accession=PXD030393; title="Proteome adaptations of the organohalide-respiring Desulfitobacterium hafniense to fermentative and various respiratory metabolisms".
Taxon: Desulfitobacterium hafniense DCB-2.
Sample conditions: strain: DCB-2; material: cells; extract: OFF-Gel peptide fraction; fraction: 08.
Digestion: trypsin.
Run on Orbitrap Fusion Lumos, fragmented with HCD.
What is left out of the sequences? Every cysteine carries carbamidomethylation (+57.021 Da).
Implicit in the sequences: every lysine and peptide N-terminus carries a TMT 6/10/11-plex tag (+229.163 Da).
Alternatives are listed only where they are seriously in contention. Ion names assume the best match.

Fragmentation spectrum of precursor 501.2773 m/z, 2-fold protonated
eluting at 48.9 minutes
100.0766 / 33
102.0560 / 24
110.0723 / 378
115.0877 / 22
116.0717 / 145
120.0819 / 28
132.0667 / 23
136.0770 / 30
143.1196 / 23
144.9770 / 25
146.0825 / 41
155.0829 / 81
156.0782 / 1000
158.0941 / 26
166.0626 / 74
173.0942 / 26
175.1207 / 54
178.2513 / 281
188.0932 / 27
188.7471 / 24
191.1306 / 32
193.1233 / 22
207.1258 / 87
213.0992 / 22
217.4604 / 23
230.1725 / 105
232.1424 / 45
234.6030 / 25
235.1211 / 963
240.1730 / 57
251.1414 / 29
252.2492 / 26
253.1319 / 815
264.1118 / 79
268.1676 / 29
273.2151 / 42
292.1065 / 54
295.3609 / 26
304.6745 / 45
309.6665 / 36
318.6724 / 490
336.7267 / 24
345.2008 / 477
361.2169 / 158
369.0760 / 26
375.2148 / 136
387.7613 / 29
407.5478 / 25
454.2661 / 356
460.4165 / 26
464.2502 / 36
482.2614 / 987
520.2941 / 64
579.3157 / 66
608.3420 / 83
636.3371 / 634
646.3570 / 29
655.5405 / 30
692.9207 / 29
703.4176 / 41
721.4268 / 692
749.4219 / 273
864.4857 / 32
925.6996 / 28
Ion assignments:
- 156.0782: y1 +H
- 253.1319: y2 +P
- 520.2941: y5 +PGL
- 345.2008: b1 +D
- 482.2614: b2 +H
- 579.3157: b3 +P
- 636.3371: b4 +G
- 318.6724: b4^2
- 749.4219: b5 +L
- 375.2148: b5^2
- 235.1211: y2-H2O
- 464.2502: b2-H2O
- 309.6665: b4-H2O^2
- 454.2661: a2
- 608.3420: a4
- 721.4268: a5
- 155.0829: internal-PG
- 268.1676: internal-PGL
- 110.0723: imm(H)
- 230.1725: tag ion
Best hit: DHPGLPH
Confidence in the match: probable, 95%
Lower-ranked matches: none
PTMs: only the fixed ones
Elemental formula: C42[13C]4H69N12[15N]O12
Theoretical neutral mass: 1000.5293 Da
Precursor mass error: +10.7 ppm
Protein match: Meso-diaminopimelate D-dehydrogenase (Dhaf_0187, B8FZH2)
Location: 244-250
Organism: Desulfitobacterium hafniense
Measured neutral mass: 1000.540 Da
Specificity: one end was not made by the enzyme